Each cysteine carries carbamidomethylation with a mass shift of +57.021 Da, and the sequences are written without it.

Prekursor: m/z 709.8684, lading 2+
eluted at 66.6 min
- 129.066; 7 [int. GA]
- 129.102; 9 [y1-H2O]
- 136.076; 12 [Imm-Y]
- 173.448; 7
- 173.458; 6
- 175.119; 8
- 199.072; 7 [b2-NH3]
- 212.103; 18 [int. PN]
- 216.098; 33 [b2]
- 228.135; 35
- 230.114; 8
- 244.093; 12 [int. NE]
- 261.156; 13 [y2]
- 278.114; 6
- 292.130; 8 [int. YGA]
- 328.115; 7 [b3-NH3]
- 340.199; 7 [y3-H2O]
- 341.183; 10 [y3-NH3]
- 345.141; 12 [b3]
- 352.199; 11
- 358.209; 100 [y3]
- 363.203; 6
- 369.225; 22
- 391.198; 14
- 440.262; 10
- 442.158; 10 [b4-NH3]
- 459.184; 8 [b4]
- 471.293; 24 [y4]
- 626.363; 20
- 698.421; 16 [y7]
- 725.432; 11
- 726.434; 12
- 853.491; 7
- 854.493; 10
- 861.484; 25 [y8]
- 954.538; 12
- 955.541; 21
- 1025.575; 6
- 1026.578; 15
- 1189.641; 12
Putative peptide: TNENVYGAVLPNK
Confidence: very strong
Formula: C62H99N17O21 | Calculated monoisotopic mass: 1417.7201 Da | Share of listed intensity explained: 56% | Bonds covered: 8 of 12 | Protein: Peptidase S8/S53 domain-containing protein (HMPREF0397_0469, D5RB84) | Position in protein: 249-261
Probable second peptide in the scan: INYATQVSVAPPR (2+), giving 175.12 y1; 228.14 b2; 369.23 y3; 391.20 b3; 440.26 y4; 626.36 y6; 725.43 y7; 853.49 y8; 954.54 y9; 1025.58 y10

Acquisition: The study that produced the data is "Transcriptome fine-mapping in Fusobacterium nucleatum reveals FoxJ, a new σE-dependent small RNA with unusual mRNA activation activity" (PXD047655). Origin (species): Fusobacterium nucleatum subsp. nucleatum ATCC 23726. Conditions of this sample: strain: ATCC 23726; material: cells; genome: NZ_CP028109.1. Proteolysis: trypsin. Spectra were recorded on Orbitrap Fusion using HCD fragmentation.